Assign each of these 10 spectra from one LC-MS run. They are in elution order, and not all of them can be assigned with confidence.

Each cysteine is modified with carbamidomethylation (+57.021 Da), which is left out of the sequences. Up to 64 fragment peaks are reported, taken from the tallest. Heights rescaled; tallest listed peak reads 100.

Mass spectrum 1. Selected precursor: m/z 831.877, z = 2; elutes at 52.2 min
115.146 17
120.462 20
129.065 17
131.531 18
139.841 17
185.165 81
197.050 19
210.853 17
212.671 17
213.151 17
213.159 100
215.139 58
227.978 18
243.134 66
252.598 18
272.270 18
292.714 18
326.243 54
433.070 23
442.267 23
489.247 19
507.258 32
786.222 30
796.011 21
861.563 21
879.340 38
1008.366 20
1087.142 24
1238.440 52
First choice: IVLVDDEGGSGDESDR - probable, 90%
Taxon: Sparus aurata
Identified fragments: a2 = 185.165, b2 = 213.159, b3 = 326.243, y9 = 879.340, y12 = 1238.440

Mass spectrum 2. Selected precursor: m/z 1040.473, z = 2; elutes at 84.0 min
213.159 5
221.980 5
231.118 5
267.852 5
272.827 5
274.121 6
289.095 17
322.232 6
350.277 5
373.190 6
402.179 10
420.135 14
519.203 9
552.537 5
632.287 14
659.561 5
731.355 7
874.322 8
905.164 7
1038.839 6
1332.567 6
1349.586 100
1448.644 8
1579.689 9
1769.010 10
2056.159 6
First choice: VLCQMVPCGSEEVDESIK - probable, 90%
Taxon: Sparus aurata
Identified fragments: b2 = 213.159, MV internal = 231.118, LC internal = 274.121, CQ internal = 289.095, b3 = 373.190, LCQ internal = 402.179, CQM internal = 420.135, CQMV internal = 519.203, b5 = 632.287, b6 = 731.355, y12-NH3 = 1332.567, y12 = 1349.586, y13 = 1448.644, y14 = 1579.689

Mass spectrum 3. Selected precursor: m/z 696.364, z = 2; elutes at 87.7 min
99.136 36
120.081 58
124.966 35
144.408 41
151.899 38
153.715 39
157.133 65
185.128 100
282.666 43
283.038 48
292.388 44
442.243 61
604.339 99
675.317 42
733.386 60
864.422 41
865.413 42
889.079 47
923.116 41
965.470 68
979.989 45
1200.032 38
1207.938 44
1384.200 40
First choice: ALLETMELTNTR - probable, 90%
Taxon: Sparus aurata
Identified fragments: a2 = 157.133, b2 = 185.128, y5 = 604.339, y6 = 733.386, y7 = 864.422, y8 = 965.470

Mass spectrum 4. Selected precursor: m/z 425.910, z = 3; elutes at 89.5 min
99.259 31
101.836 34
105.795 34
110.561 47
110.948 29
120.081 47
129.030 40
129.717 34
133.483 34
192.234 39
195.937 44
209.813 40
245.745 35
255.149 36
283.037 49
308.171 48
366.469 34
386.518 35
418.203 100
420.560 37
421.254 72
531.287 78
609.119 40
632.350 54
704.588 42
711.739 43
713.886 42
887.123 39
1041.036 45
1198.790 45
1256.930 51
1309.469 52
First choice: HGLIPNLLGEGR - probable, 90%
Taxon: Sparus aurata
Identified fragments: b3 = 308.171, y4 = 418.203, b4 = 421.254, y5 = 531.287, b6 = 632.350

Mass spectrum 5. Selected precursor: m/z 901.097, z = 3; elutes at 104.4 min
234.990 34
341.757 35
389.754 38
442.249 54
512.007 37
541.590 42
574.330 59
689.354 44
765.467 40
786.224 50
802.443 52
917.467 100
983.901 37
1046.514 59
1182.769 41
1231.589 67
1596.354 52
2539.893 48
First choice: LLKPECDLDEAWGQEDLDTAVQR - probable, 90%
Taxon: Sparus aurata
Identified fragments: y5 = 574.330, y6 = 689.354, y7 = 802.443, y8 = 917.467, y9 = 1046.514, y11 = 1231.589

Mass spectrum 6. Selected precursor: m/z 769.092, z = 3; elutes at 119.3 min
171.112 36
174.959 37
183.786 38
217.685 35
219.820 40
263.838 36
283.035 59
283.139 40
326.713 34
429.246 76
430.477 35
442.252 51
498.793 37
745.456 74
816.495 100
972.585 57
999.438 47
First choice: AVAQNSQHALLAEGVAASVLLSR - uncertain, 60%
Identified fragments: b2 = 171.112, y7 = 745.456, y8 = 816.495, y10 = 972.585

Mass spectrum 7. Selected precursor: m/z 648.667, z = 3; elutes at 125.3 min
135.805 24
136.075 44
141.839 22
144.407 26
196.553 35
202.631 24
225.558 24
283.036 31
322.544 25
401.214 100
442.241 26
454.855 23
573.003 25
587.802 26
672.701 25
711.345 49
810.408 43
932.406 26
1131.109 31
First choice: HFLSPEVLASYAIDPER - uncertain, 60%
Identified fragments: Imm-Y = 136.075, y3 = 401.214, b6 = 711.345, b7 = 810.408

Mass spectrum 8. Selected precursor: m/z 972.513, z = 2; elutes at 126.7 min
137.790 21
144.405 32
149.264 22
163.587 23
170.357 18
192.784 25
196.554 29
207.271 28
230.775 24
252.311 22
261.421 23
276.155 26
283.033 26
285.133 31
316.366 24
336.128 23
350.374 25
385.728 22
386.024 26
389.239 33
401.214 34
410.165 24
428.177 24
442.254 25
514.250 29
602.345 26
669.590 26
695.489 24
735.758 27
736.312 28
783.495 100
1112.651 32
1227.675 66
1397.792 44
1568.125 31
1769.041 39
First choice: ESAGTTGLDDLTPALIIEK - probable, 90%
Taxon: Sparus aurata
Identified fragments: y2 = 276.155, y3 = 389.239, b5-H2O = 428.177, y7 = 783.495, y10 = 1112.651, y11 = 1227.675, y13 = 1397.792

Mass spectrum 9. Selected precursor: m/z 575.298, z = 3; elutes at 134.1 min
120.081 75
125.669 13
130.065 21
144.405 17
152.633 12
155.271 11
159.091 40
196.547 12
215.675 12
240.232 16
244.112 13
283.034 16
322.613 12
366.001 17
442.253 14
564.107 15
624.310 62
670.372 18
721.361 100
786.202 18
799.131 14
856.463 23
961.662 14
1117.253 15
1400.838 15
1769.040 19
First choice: KLDLEAWFPGSSAFR - probable, 90%
Taxon: Sparus aurata
Identified fragments: Imm-F = 120.081, Imm-W = 159.091, y6 = 624.310, b6 = 670.372, y7 = 721.361, b7 = 856.463

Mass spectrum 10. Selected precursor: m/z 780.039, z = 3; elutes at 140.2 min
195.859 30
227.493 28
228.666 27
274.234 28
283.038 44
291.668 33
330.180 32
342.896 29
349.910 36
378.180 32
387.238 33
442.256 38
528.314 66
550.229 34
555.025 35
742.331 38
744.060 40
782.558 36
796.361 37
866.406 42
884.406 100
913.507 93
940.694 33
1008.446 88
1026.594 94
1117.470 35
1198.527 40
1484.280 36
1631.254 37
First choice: TPANSAEAAALFSVPDFVGDACK - probable, 90%
Taxon: Sparus aurata
Identified fragments: y3 = 378.180, y5 = 550.229, b8 = 742.331, y7 = 796.361, b10-H2O = 866.406, b10 = 884.406, y9 = 1008.446

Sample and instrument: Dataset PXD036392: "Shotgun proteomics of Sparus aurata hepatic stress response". The sample was taken from Sparus aurata. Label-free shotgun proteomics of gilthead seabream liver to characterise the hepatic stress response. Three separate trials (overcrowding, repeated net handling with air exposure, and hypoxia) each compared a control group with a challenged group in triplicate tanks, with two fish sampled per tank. Sample details: material: liver; trial: net handling; time: 45 days. Peptides were produced with trypsin as the protease. Data were collected on Q Exactive.